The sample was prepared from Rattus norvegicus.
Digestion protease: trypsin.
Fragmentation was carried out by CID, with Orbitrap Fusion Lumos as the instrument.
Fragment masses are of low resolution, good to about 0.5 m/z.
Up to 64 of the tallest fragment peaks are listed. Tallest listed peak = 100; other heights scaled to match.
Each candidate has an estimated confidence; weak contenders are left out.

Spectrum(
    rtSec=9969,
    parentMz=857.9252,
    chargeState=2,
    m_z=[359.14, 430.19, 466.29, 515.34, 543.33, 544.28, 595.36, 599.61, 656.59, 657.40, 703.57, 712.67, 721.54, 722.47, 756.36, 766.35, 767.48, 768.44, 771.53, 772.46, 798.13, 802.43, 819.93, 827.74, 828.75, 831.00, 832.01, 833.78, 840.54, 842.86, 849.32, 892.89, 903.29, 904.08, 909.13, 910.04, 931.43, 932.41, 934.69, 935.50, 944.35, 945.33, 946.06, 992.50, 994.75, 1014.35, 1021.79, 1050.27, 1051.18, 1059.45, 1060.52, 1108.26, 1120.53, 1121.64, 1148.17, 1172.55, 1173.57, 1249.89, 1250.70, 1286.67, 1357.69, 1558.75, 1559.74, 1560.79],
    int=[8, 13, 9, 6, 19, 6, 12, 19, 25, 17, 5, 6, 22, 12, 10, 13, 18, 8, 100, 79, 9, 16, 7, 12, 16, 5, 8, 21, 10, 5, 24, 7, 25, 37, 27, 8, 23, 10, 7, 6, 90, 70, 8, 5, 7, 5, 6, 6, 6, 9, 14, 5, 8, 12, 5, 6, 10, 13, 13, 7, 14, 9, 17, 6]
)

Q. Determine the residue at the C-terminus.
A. Arginine (R).

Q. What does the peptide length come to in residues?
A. Peptide length = 13 residues.

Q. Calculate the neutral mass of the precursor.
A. Computed: 1713.836 Da. Method: (m/z − 1.00728) × 2.

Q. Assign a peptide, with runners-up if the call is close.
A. {"(tmt)-EALIDYGEEFSGR": "99%"}

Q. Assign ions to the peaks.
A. 466.29 (y4+); 595.36 (y5+); 944.35 (y8+); 1059.45 (y9+); 1172.55 (y10+); 359.14 (b1+); 430.19 (b2+); 543.33 (b3+); 656.59 (b4+); 771.53 (b5+); 934.69 (b6+); 1120.53 (b8+); 1249.89 (b9+); 515.34 (a3+); 544.28 (b3+ 13C)

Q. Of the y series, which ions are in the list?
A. y4, y5, y8, y9 and y10.

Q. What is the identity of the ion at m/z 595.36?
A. m/z 595.36, ion y5+, the last 5 residues (EFSGR), charge 1+.

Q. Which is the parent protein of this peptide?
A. Cytochrome P450 2C12, female-specific (Cyp2c12, P11510), residues 85 to 97.